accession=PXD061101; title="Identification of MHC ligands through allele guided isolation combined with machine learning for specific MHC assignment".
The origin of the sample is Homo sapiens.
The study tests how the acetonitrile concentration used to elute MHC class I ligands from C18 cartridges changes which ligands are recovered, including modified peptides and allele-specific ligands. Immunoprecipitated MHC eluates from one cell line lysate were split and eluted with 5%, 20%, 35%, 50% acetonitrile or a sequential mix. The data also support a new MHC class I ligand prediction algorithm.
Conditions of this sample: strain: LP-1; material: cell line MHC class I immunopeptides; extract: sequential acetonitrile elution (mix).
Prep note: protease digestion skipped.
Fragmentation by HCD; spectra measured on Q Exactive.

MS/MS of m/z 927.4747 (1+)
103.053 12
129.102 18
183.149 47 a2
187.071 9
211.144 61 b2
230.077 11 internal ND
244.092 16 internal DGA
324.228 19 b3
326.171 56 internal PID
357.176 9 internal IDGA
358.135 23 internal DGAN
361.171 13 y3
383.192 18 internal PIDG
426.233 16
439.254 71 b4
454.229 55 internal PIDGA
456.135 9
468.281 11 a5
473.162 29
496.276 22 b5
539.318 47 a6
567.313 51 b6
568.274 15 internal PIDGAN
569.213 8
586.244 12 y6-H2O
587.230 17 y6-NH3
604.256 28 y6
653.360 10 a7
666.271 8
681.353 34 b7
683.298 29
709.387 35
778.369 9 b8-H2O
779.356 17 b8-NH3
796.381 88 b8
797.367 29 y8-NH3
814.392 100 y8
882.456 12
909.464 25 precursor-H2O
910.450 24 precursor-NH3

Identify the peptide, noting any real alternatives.
LPIDGANDL
Confidence in the match: 99%